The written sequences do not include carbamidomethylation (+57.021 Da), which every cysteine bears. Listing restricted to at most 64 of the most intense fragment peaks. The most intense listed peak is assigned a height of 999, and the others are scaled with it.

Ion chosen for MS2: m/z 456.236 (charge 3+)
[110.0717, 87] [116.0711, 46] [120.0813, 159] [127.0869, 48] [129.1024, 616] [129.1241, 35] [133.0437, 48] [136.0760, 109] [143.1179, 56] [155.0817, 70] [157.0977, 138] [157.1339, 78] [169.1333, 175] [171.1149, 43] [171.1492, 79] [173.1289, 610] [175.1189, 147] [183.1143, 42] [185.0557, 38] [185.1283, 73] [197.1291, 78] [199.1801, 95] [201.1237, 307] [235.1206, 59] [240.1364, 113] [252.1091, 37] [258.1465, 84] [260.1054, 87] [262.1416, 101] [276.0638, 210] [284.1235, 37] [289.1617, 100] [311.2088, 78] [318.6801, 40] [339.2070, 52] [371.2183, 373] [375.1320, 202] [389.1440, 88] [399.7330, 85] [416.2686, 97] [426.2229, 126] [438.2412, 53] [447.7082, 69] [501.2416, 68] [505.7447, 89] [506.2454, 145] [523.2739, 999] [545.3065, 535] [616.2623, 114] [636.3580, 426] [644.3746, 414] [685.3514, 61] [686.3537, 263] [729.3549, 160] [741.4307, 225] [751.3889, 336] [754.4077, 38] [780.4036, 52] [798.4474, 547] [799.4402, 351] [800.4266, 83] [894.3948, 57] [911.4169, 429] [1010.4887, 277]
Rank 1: GVTVVCDLPHNR [0.99]
Modifications: only the fixed ones | Formula: C57H95N19O18S | Calculated monoisotopic mass: 1365.6823 Da | Cleavages seen: 10 of 11 | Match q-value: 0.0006 | Neutral mass: 1365.686 Da
Ions assigned:
immonium H: 110.0717
a2: 129.1024
immonium C(cam): 133.0437
b2: 157.0977
y1: 175.1189
b3-H2O: 240.1364
b3: 258.1465
y4^2: 262.1416
y2: 289.1617
y5^2: 318.6801
b4-H2O: 339.2070
internal VCD: 375.1320
y3: 426.2229
y8^2: 505.7447
y4-NH3: 506.2454
y4: 523.2739
y5: 636.3580
y6: 751.3889
y7-NH3: 894.3948
y7: 911.4169
y8: 1010.4887

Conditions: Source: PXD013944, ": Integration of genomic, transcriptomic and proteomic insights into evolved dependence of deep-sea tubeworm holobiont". Sample details: organism: Paraescarpia echinospica with endosymbiont; material: trophosome; setting: deep-sea cold seep. Proteins were subjected to digestion with trypsin. Tandem mass spectra were obtained on LTQ Orbitrap.